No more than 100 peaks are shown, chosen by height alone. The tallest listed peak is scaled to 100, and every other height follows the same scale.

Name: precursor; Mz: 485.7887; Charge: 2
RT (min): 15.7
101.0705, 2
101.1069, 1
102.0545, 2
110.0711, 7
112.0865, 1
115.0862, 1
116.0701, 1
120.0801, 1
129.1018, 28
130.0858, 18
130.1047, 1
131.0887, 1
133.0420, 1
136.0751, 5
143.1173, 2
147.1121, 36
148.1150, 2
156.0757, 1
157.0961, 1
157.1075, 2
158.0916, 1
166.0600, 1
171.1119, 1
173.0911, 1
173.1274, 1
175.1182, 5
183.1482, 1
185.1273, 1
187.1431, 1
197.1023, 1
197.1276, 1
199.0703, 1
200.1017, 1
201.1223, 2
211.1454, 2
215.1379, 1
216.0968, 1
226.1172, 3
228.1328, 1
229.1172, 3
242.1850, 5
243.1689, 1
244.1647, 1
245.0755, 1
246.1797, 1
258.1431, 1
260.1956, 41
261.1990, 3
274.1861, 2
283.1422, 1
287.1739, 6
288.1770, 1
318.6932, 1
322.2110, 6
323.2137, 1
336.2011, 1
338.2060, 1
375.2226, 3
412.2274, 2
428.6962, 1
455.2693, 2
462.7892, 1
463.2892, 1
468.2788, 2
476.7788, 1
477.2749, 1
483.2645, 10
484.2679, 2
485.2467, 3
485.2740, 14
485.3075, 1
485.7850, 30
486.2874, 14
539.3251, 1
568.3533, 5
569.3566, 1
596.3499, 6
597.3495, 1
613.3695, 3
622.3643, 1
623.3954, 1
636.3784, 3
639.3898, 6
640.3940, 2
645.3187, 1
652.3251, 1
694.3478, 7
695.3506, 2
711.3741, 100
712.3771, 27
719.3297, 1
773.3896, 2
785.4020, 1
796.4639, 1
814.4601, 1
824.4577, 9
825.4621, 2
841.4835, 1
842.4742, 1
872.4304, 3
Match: RGPTAIDIK - 0.98
Mods: none | Chemical formula: C42H75N13O13 | Mass error: +2.2 ppm | Bonds covered: 6 of 8 | Source protein: Metalloendopeptidase (LOC116290999, A0A6P8HE49) | Residues: 222-230
Ions assigned: 711.3741 b7, 260.1956 y2, 147.1121 y1, 485.7850 prec^2+, 129.1018 y1-H2O, 712.3771 b7 M+1, 130.0858 y1-NH3, 486.2874 prec^2+ M+1, 483.2645 b5, 824.4577 b8, 694.3478 b7-NH3, 596.3499 b6, 568.3533 a6, 242.1850 y2-H2O, 229.1172 ID internal, 375.2226 y3, 261.1990 y2 M+1, 825.4621 b8 M+1, 201.1223 ID-CO internal, 695.3506 b7-NH3 M+1, 484.2679 b5 M+1, 148.1150 y1 M+1, 412.2274 b4, 455.2693 a5, 131.0887 y1-NH3 M+1, 101.1069 immonium K, 597.3495 b6 M+1, 796.4639 a8, 477.2749 prec-NH3^2+, 197.1023 b2-NH3, 569.3566 a6 M+1, 476.7788 prec-H2O^2+, 130.1047 y1-H2O M+1, 173.0911 TA internal, 112.0865 immonium R-NH3, 185.1273 AI internal, 243.1689 y2-NH3, 814.4601 y8

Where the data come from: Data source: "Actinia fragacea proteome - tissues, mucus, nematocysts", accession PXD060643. The sample was obtained from Actinia fragacea. The protein sample was treated with trypsin for digestion. Spectrometer: Q Exactive HF.